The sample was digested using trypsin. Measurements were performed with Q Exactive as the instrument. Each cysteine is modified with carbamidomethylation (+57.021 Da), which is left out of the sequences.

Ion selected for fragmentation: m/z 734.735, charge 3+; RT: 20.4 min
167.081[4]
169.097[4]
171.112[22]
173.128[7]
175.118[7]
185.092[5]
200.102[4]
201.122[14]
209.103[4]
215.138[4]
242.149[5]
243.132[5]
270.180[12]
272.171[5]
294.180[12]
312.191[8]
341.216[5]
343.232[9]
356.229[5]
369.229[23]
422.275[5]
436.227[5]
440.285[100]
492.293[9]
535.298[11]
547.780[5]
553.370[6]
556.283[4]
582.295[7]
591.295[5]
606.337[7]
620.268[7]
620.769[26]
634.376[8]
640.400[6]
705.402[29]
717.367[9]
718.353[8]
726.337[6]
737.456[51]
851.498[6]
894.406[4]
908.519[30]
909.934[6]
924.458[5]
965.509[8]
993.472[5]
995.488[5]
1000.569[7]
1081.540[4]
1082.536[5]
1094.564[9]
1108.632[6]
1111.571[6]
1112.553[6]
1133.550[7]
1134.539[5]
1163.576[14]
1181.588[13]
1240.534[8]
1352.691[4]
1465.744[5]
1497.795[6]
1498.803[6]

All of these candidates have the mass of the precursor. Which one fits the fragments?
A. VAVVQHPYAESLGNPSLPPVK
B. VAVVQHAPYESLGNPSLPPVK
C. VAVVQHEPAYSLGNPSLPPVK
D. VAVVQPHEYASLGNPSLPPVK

Candidate B. The matched b and y ions number 18 for A, 20 for B, 17 for C and 16 for D.

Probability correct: 99%
Annotated peaks:
y(4): 440.285
y(7): 737.456
y(9): 908.519
b(7): 705.402
y(7)^2+: 369.229
b(2): 171.112
internal SL: 201.122
b(11)-H2O: 1163.576
b(11): 1181.588
b(3): 270.180
internal PPV: 294.180
b(10): 1094.564
y(3): 343.232
y(6)-NH3^2+: 312.191
b(6): 634.376
b(9): 965.509
b(11)-H2O^2+: 582.295
internal SL-CO: 173.128
y(6): 640.400
y(11): 1108.632
y(14) 13C: 1498.803
y(14): 1497.795
y(8): 851.498
y(5): 553.370
internal VQHA: 436.227
b(11)^2+: 591.295
b(10)^2+: 547.780
b(14): 1465.744
y(4)-H2O: 422.275
internal PS: 185.092
internal AP: 169.097
internal PS-H2O: 167.081
internal HA: 209.103